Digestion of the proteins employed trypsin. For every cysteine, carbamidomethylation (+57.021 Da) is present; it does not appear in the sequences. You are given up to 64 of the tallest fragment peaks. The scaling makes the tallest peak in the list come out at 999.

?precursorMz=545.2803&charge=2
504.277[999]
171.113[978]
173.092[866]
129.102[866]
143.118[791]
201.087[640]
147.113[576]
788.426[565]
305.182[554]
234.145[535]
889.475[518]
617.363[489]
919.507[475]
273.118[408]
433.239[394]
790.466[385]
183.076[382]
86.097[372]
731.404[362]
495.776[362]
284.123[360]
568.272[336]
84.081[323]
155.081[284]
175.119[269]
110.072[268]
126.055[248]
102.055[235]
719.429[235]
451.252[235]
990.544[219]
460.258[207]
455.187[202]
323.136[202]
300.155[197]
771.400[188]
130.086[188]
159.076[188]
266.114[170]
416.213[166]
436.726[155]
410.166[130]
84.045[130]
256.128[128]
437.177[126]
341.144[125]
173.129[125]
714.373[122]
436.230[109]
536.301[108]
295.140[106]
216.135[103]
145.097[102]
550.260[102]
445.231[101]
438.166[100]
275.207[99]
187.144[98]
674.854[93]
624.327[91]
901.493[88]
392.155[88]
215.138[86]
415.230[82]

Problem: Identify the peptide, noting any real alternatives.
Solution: EATGNLAQASK (99%)

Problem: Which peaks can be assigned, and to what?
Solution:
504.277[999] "y_5"
171.113[978] "none"
173.092[866] "a_2"
129.102[866] "y_1-H2O"
143.118[791] "none"
201.087[640] "b_2"
147.113[576] "y_1"
788.426[565] "y_8"
305.182[554] "y_3"
234.145[535] "y_2"
889.475[518] "y_9"
617.363[489] "y_6"
919.507[475] "none"
273.118[408] "internal TGN"
433.239[394] "y_4"
790.466[385] "none"
183.076[382] "b_2-H2O"
86.097[372] "imm. L/I"
731.404[362] "y_7"
495.776[362] "none"
284.123[360] "b_3-H2O"
568.272[336] "b_6-H2O"
84.081[323] "imm. K-NH3"
155.081[284] "none"
175.119[269] "none"
110.072[268] "none"
126.055[248] "none"
102.055[235] "a_1"
719.429[235] "none"
451.252[235] "none"
990.544[219] "none"
460.258[207] "none"
455.187[202] "b_5-H2O"
323.136[202] "none"
300.155[197] "none"
771.400[188] "y_8-NH3"
130.086[188] "y_1-NH3"
159.076[188] "internal TG"
266.114[170] "none"
416.213[166] "y_4-NH3"
436.726[155] "y_9-NH3 2+"
410.166[130] "none"
84.045[130] "imm. E-H2O"
256.128[128] "none"
437.177[126] "none"
341.144[125] "b_4-H2O"
173.129[125] "none"
714.373[122] "y_7-NH3"
436.230[109] "y_9-H2O 2+"
536.301[108] "none"
295.140[106] "none"
216.135[103] "y_2-H2O"
145.097[102] "none"
550.260[102] "none"
445.231[101] "none"
438.166[100] "none"
275.207[99] "none"
187.144[98] "none"
674.854[93] "none"
624.327[91] "none"
901.493[88] "none"
392.155[88] "none"
215.138[86] "none"
415.230[82] "y_4-H2O"
Probable co-eluting peptide: VAEATELTKK (2+, m/z 545.31): b_2 (171.113) | y_2 (275.207) | b_3 (300.155) | y_6 (719.429) | y_7 (790.466) | y_8 (919.507) | y_9 (990.544)